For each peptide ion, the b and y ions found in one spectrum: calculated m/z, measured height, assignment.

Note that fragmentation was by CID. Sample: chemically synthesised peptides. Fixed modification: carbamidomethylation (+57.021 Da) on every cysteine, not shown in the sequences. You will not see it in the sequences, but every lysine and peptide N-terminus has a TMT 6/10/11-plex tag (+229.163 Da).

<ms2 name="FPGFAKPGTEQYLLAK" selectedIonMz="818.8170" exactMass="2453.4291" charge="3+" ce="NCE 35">
<mz_values>376.276 377.239 447.313 531.313 553.842 560.397 630.879 673.481 674.887 678.381 681.403 745.924 749.418 836.544 853.516 889.035 891.485 948.027 962.569 964.603 991.080 1004.569 1039.606 1040.088 1093.646 1106.676 1194.693 1251.715 1348.767 1924.131</mz_values>
<intensity_values>10 24 13 2 14 14 2 12 7 4 4 11 3 8 4 3 21 16 6 8 4 9 70 100 4 7 2 2 21 1</intensity_values>
<ann>"y1" "b1" "y2" "b3" "b6^2+" "y3" "b8^2+" "y4" "y10^2+" "b4" "b9^2+" "b10^2+" "b5" "y5" "y11^2+" "y12^2+" "b12^2+" "b13^2+" "y13^2+" "y6" "y14^2+" "b14^2+" "y15^2+" "b15^2+" "y7" "b6" "y8" "y9" "y10" "y13"</ann>
</ms2>

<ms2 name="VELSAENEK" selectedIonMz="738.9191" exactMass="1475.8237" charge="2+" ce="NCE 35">
<mz_values>329.239 376.276 453.740 458.281 505.318 510.282 571.365 574.803 619.361 658.397 729.434 748.404 819.441 858.477 906.473 972.520 1019.557 1101.562 1148.600</mz_values>
<intensity_values>17 26 1 50 10 2 30 5 71 32 100 15 23 25 45 10 36 28 40</intensity_values>
<ann>"b1" "y1" "y6^2+" "b2" "y2" "y7^2+" "b3" "y8^2+" "y3" "b4" "b5" "y4" "y5" "b6" "y6" "b7" "y7" "b8" "y8"</ann>
</ms2>

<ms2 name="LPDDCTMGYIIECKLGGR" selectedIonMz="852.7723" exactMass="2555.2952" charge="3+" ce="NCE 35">
<mz_values>289.162 343.254 402.246 460.271 524.792 555.334 581.334 637.876 670.361 719.408 747.919 759.504 813.439 830.392 863.963 919.534 931.439 943.978 1001.492 1048.577 1059.005 1062.480 1078.036 1107.531 1119.501 1134.578 1161.661 1163.088 1191.599 1274.745 1282.565 1395.649 1494.830 1625.870 1637.775</mz_values>
<intensity_values>1 17 2 7 2 13 3 3 17 4 4 2 21 15 2 7 6 40 35 8 4 3 4 100 8 5 9 6 5 4 4 2 3 2 2</intensity_values>
<ann>"y3" "b1" "y4" "y6^2+" "y7^2+" "b3" "y8^2+" "y9^2+" "b4" "y10^2+" "y11^2+" "y5" "y12^2+" "b5" "y13^2+" "y6" "b6" "y14^2+" "y15^2+" "y7" "y16^2+" "b7" "b14^2+" "y17^2+" "b8" "b15^2+" "y8" "b16^2+" "b17^2+" "y9" "b9" "b10" "y11" "y12" "b12"</ann>
</ms2>

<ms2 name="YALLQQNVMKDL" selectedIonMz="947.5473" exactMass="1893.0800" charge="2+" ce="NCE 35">
<mz_values>393.234 464.271 577.355 602.831 604.387 659.374 690.439 715.916 735.427 751.434 818.497 824.486 834.496 882.000 1060.599 1076.597 1159.667 1204.656 1290.708 1317.740 1430.824 1501.861</mz_values>
<intensity_values>7 14 15 4 7 4 16 2 15 2 13 26 9 100 7 9 8 11 5 11 6 5</intensity_values>
<ann>"b1" "b2" "b3" "y8^2+" "y3" "y9^2+" "b4" "y10^2+" "y4" "y11^2+" "b5" "b10^2+" "y5" "b11^2+" "b7" "y7" "b8" "y8" "b9" "y9" "y10" "y11"</ann>
</ms2>

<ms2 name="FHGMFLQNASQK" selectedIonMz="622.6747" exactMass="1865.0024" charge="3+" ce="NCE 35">
<mz_values>351.683 376.276 377.239 388.727 425.218 452.756 481.760 504.334 509.298 514.298 545.789 571.319 582.832 591.366 602.810 638.329 662.403 681.845 702.359 745.874 776.446 849.428 904.505 962.512 1090.571</mz_values>
<intensity_values>3 40 9 3 20 6 14 26 3 6 69 3 9 74 60 100 17 23 6 11 23 6 6 6 6</intensity_values>
<ann>"b4^2+" "y1" "b1" "y5^2+" "b5^2+" "y6^2+" "b6^2+" "y2" "y7^2+" "b2" "b7^2+" "b3" "y8^2+" "y3" "b8^2+" "b9^2+" "y4" "b10^2+" "b4" "b11^2+" "y5" "b5" "y6" "b6" "b7"</ann>
</ms2>

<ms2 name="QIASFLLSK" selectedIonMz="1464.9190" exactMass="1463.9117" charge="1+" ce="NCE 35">
<mz_values>463.308 471.313 542.350 576.392 629.382 689.476 776.450 836.544 889.534 923.576 994.613 1002.619 1089.651 1107.698</mz_values>
<intensity_values>13 11 19 16 19 14 48 13 100 27 29 84 40 36</intensity_values>
<ann>"y2" "b2" "b3" "y3" "b4" "y4" "b5" "y5" "b6" "y6" "y7" "b7" "b8" "y8"</ann>
</ms2>

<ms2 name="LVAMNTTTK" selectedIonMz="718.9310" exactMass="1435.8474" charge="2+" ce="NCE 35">
<mz_values>343.254 376.276 442.323 477.323 513.360 547.807 578.371 644.400 679.419 758.443 793.462 859.491 924.502 960.539 995.539 1061.586 1094.608</mz_values>
<intensity_values>67 38 72 26 62 1 30 39 34 28 55 19 58 14 100 13 75</intensity_values>
<ann>"b1" "y1" "b2" "y2" "b3" "y8^2+" "y3" "b4" "y4" "b5" "y5" "b6" "y6" "b7" "y7" "b8" "y8"</ann>
</ms2>

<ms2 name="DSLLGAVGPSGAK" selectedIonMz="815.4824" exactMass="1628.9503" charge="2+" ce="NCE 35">
<mz_values>345.197 376.276 432.229 447.313 458.277 486.787 504.334 545.313 591.366 599.871 643.388 658.397 688.419 715.419 745.441 786.456 844.509 885.524 915.546 942.546 972.568 1039.599 1085.652 1126.631 1183.652 1198.736 1254.689 1285.768</mz_values>
<intensity_values>13 28 14 4 2 1 10 29 3 3 4 34 37 26 100 80 36 56 13 31 45 1 18 5 2 5 17 12</intensity_values>
<ann>"b1" "y1" "b2" "y2" "y8^2+" "y9^2+" "y3" "b3" "y4" "y11^2+" "y12^2+" "b4" "y5" "b5" "y6" "b6" "y7" "b7" "y8" "b8" "y9" "b9" "y10" "b10" "b11" "y11" "b12" "y12"</ann>
</ms2>

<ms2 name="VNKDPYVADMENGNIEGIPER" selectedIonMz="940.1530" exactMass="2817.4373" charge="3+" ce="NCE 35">
<mz_values>329.239 401.214 443.282 458.287 464.248 506.813 514.298 571.320 588.345 637.879 673.398 700.362 730.911 796.431 800.539 813.446 822.388 860.953 915.566 917.974 927.489 946.485 984.511 1003.506 1060.048 1098.554 1124.570 1153.080 1175.682 1188.589 1209.622 1227.596 1245.610 1274.751 1322.670 1345.788 1358.637 1460.815 1473.664 1544.701 1643.769 1720.898 1903.885</mz_values>
<intensity_values>2 22 1 100 1 1 2 14 16 17 8 11 65 13 2 7 2 28 16 12 2 1 9 16 17 10 17 17 2 4 53 6 4 3 9 2 15 3 6 7 3 1 19</intensity_values>
<ann>"b1" "y3" "b2" "b4^2+" "y8^2+" "b5^2+" "y4" "y5" "b6^2+" "b7^2+" "b8^2+" "y6" "b9^2+" "b10^2+" "b3" "y7" "y15^2+" "b11^2+" "b4" "b12^2+" "y8" "b13^2+" "y9" "b14^2+" "b15^2+" "y10" "b16^2+" "b17^2+" "b6" "y19^2+" "b18^2+" "y11" "y20^2+" "b7" "b20^2+" "b8" "y12" "b9" "y13" "y14" "y15" "b11" "y17"</ann>
</ms2>

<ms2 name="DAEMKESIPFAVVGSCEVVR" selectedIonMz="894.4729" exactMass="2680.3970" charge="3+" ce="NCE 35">
<mz_values>345.197 373.256 416.234 517.291 545.277 581.813 611.816 625.329 660.342 662.329 676.317 681.871 730.397 749.361 803.931 806.383 839.450 905.451 938.518 967.029 1003.551 1004.519 1010.545 1033.575 1069.071 1075.556 1133.592 1155.082 1162.618 1169.111 1204.616 1222.625 1249.650 1254.150 1319.678 1362.734 1432.762 1519.794 1648.836</mz_values>
<intensity_values>6 2 3 8 5 27 18 86 3 2 2 100 6 6 18 35 51 25 16 6 3 21 2 1 10 17 3 6 2 13 5 8 5 7 92 15 4 4 1</intensity_values>
<ann>"b1" "y3" "b2" "b5^2+" "b3" "b6^2+" "y11^2+" "b7^2+" "y12^2+" "y5" "b4" "b8^2+" "b9^2+" "y6" "b10^2+" "y7" "b11^2+" "y8" "b13^2+" "b14^2+" "y16^2+" "y9" "b15^2+" "b5" "y17^2+" "y10" "y18^2+" "b17^2+" "b6" "y19^2+" "b18^2+" "y11" "b7" "b19^2+" "y12" "b8" "y13" "y14" "y15"</ann>
</ms2>